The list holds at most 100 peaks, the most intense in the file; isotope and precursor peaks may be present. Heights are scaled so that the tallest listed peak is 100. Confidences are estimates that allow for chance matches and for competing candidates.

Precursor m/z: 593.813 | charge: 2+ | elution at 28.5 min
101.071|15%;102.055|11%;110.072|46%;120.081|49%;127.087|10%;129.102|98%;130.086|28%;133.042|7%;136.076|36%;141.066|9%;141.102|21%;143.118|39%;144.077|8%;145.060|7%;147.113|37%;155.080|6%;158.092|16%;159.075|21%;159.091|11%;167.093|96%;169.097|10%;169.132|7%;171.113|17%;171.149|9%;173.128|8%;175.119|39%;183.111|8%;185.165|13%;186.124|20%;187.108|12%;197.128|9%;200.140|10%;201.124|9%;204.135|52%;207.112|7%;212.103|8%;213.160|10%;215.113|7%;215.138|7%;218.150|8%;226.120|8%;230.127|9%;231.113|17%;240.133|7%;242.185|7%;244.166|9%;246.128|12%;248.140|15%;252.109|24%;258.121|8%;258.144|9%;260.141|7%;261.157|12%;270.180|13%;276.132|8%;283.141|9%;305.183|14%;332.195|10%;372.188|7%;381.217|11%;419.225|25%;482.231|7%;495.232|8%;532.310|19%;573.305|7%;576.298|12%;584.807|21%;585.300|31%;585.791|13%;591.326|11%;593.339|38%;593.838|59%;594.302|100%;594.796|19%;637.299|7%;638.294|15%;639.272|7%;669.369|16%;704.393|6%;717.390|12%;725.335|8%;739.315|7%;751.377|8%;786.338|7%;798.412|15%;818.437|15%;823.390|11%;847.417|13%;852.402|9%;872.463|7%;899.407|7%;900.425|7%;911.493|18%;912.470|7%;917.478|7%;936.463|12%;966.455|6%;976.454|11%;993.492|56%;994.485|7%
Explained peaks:
  147.113 y1+ +K
  204.135 y2+ +G
  332.195 y4+ +GA
  419.225 y5+ +S
  532.310 y6+ +L
  669.369 y7+ +H
  798.412 y8+ +E
  911.493 y9+ +L
  276.132 b2+ +QF
  129.102 y1-H2O+
  130.086 y1-NH3+
  186.124 y2-H2O+
  187.108 y2-NH3+
  258.144 y3-NH3+
  258.121 b2-H2O+
  372.188 b3-NH3+
  638.294 b5-NH3+
  751.377 b6-NH3+
  101.071 a1+
  248.140 a2+
  584.807 precursor-H2O++
  585.300 precursor-NH3++
  102.055 immonium E
  110.072 immonium H
  120.081 immonium F
Top hit: QFLEHLSGAGK - 99%
PTMs: none; Molecular formula: C53H83N15O16; From protein: ATP-dependent 6-phosphofructokinase (PFKP, A0A3Q2H4G7); Protein positions: 16-26

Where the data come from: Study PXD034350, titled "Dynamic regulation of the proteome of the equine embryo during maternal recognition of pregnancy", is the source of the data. Biological source: Equus caballus. Recorded for this sample: material: embryo (conceptus). Proteins were digested with trypsin. Instrument = Q Exactive HF; fragmentation = HCD.